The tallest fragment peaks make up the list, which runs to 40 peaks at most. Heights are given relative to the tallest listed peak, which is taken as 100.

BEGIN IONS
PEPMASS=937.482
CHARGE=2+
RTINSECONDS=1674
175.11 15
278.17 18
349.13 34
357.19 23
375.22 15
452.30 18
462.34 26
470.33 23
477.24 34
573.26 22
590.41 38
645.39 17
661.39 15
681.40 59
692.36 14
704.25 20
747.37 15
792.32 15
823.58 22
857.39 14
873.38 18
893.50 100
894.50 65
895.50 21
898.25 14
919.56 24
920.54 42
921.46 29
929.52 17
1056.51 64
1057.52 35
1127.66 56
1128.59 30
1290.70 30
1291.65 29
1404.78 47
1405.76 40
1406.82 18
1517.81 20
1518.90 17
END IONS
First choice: IDKLNYAYPDGHQAIR (prob. 0.99)
Chemical formula: C84H128N24O25
Matched intensity: 60%
Backbone bonds with an ion: 9 of 15
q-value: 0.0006
Measured neutral mass: 1872.949 Da
Stretches of unproven order: I1-D2, P9-D10, G11-I15
Annotated peaks: 175.11 y1 | 357.19 b3 | 452.30 b4-H2O | 470.33 b4 | 681.40 y6 | 747.37 b6 | 823.58 y14++ | 893.50 y8 | 894.50 y8 isotope | 1056.51 y9 | 1057.52 y9 isotope | 1127.66 y10 | 1128.59 y10 isotope | 1290.70 y11 | 1291.65 y11 isotope | 1404.78 y12 | 1405.76 y12 isotope | 1517.81 y13 | 1518.90 y13 isotope

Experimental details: Sample conditions: organism: enrichment culture (Acetobacterium wieringae and Comamonas sp.); material: cells; medium: H2/bicarbonate minimal medium; treatment: no isoprene; time: 10 days. Digestion was done with trypsin. Instrument used: Orbitrap Fusion Lumos. Fragmentation used: HCD. Expect fragment mass errors of up to 0.5 m/z.